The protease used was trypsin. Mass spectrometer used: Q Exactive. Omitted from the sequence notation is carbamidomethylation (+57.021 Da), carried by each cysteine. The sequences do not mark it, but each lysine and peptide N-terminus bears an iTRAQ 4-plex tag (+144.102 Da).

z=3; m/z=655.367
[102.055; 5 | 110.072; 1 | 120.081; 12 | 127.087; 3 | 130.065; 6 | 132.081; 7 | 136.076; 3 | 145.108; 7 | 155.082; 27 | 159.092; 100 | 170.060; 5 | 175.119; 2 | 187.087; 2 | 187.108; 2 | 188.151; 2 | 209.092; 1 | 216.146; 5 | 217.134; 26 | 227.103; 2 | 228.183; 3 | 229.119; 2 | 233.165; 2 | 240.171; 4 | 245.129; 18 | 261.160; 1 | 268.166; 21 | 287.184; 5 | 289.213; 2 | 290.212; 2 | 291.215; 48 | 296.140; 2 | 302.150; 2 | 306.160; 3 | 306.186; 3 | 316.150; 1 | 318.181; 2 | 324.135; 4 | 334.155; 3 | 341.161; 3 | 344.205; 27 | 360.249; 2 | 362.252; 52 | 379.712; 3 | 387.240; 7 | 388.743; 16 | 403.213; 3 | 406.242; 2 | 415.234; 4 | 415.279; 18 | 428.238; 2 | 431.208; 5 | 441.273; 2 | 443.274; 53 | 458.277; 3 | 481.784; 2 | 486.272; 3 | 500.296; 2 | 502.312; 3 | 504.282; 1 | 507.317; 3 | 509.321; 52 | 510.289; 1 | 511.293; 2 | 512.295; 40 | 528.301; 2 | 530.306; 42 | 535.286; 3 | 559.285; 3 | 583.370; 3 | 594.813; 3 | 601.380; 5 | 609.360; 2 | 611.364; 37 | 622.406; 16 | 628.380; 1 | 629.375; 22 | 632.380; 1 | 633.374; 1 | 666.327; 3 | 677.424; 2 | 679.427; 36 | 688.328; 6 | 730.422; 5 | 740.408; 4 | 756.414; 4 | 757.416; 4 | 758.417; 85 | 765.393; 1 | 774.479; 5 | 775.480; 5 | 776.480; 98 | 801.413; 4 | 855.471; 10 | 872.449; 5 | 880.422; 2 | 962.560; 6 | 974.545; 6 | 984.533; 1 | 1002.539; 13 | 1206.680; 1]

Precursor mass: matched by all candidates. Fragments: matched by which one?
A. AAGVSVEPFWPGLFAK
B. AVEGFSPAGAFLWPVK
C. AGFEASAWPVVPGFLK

Candidate A: AAGVSVEPFWPGLFAK.

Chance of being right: 99%
What each peak is: y1 291.215, y2 362.252, y3 509.321, y4 622.406, y5 679.427, y6 776.480, y6 2+ 388.743, y7 962.560, y7 2+ 481.784, y9 1206.680, b1 216.146, b2 287.184, b3 344.205, b4 443.274, b5 530.306, b6 629.375, b7 758.417, b8 855.471, b9 1002.539, b5-H2O 512.295, b6-H2O 611.364, b7-H2O 740.408, b9-H2O 984.533, a1 188.151, a4 415.279, a5 502.312, a6 601.380, a7 730.422, a9 974.545, internal PG-CO 127.087, internal PG 155.082, internal VS 187.108, internal EP-H2O 209.092, internal PF-CO 217.134, internal EP 227.103, internal VE 229.119, internal LF-CO 233.165, internal PF 245.129, internal LF 261.160, internal PGL 268.166, internal FW-CO 306.160, internal SVE 316.150, internal GLF 318.181, internal FW 334.155, internal WPG 341.161, internal PGLF 415.234, internal PFW 431.208, internal PGLFA 486.272, immonium E 102.055, immonium F 120.081, immonium W 159.092, intact tag 145.108